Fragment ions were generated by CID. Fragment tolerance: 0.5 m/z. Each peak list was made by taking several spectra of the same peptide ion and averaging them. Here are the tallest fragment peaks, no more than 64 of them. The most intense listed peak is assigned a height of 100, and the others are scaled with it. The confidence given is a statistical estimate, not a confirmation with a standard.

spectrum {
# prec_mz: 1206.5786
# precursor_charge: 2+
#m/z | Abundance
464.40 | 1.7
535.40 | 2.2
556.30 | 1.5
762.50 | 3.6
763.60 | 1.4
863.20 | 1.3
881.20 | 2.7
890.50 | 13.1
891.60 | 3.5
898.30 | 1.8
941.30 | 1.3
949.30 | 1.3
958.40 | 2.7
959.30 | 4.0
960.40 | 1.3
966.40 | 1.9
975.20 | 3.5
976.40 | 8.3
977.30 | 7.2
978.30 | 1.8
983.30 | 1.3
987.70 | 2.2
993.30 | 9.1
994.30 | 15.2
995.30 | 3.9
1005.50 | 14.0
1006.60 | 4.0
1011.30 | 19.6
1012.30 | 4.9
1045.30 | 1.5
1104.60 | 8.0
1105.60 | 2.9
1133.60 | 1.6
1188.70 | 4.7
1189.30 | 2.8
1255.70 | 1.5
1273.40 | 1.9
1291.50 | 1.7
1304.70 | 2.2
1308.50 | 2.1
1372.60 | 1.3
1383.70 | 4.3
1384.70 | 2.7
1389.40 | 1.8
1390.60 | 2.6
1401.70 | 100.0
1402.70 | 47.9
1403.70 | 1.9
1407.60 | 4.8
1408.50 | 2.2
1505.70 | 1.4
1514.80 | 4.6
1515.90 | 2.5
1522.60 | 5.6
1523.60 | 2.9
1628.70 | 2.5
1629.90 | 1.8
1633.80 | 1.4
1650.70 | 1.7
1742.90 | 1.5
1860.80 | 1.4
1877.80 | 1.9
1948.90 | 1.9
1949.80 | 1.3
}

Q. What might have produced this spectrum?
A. YC(cam)DSGSNNIPSLVDGANIAGFLK (prob. 0.99)

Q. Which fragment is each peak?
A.
* 535.40 = y5
* 762.50 = y7
* 763.60 = y7 13C
* 881.20 = b8-NH3
* 890.50 = y9
* 891.60 = y9 13C
* 898.30 = b8
* 987.70 = y20++
* 993.30 = b9-H2O
* 994.30 = b9-NH3
* 995.30 = b9-NH3 13C
* 1005.50 = y10
* 1006.60 = y10 13C
* 1011.30 = b9
* 1012.30 = b9 13C
* 1104.60 = y11
* 1105.60 = y11 13C
* 1291.50 = b12-NH3
* 1304.70 = y13
* 1308.50 = b12
* 1383.70 = y14-H2O
* 1390.60 = b13-NH3
* 1401.70 = y14
* 1402.70 = y14 13C
* 1407.60 = b13
* 1408.50 = b13 13C
* 1514.80 = y15
* 1515.90 = y15 13C
* 1522.60 = b14
* 1523.60 = b14 13C
* 1650.70 = b16
* 1860.80 = b18-NH3
* 1877.80 = b18

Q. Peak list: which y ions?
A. y5, y7, y9, y10, y11, y13, y14, y15 and y20.

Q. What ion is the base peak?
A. At m/z 1401.70 the ion is y14, which denotes the last 14 residues (PSLVDGANIAGFLK), charge 1+.

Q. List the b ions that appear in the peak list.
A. b8, b9, b12, b13, b14, b16 and b18.